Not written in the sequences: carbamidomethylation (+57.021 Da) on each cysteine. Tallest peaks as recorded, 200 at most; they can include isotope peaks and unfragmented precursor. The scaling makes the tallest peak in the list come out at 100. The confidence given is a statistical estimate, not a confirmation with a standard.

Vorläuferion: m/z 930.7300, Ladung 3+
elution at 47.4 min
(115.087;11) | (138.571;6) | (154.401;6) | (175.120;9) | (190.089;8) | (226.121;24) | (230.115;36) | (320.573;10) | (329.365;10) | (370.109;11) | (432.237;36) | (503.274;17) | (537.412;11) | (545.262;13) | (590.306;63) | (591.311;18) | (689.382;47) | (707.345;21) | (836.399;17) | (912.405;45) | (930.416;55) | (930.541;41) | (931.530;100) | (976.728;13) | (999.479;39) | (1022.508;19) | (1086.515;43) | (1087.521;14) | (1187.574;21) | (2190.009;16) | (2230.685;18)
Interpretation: TQSDLNNMEDDDPQTSYM(ox)VSAWAR
Reliability: probable
PTMs: oxidation on M18 | Elemental formula: C114H172N32O46S2 | Calculated mass: 2789.1545 Da | Error: +4.9 ppm | Protein match: Ran-binding protein 6 (RANBP6, O60518) | Position in protein: 595-618 | Species: Homo sapiens | Neutral mass: 2789.168 Da | Order not fixed by the main ion series: T1-Q2, S3-L5, N6-Q14, W22-A23
What each peak is: y1 (175.120), internal-PQ (226.121), b2 (230.115), y3 (432.237), y4 (503.274), b5 (545.262), y5 (590.306), y5 isotope (591.311), y6 (689.382), y7 (836.399), y8 (999.479), y9-CH4SO (1022.508), y9 (1086.515), y9 isotope (1087.521), y10 (1187.574)

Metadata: Source species: Homo sapiens. The enzyme used for digestion was trypsin. Fragmentation type: HCD.